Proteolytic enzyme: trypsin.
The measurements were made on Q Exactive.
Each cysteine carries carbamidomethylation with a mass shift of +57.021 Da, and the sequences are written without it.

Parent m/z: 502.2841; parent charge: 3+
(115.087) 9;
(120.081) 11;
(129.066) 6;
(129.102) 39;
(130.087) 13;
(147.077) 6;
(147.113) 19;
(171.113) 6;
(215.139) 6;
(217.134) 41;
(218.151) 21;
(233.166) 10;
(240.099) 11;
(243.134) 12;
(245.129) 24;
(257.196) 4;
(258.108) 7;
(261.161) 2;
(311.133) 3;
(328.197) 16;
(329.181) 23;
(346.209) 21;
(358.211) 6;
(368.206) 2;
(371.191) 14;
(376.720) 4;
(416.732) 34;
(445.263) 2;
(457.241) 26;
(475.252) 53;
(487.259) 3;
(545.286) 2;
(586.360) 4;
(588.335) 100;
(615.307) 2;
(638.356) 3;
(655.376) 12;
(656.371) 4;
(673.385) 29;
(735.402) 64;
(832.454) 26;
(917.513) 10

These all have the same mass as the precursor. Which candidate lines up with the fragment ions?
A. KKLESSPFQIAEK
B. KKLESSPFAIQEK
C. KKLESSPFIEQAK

C

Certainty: 99%
What each peak is:
ion	m/z
immonium F	120.081
b(2)^2	129.102
y(1)-NH3	130.087
y(1)	147.113
int. LE-CO	215.139
int. PF-CO	217.134
y(2)	218.151
int. FI-CO	233.166
int. EQ-H2O	240.099
int. LE	243.134
int. PF	245.129
b(2)	257.196
int. EQ	258.108
int. FI	261.161
b(6)-H2O^2	328.197
y(3)-NH3	329.181
y(3)	346.209
int. PFI	358.211
y(6)^2	368.206
int. IEQ	371.191
b(7)-H2O^2	376.720
y(7)^2	416.732
y(4)-H2O	457.241
y(4)	475.252
int. PFIE	487.259
b(5)	586.360
y(5)	588.335
b(6)-H2O	655.376
b(6)-NH3	656.371
b(6)	673.385
y(6)	735.402
y(7)	832.454
b(8)	917.513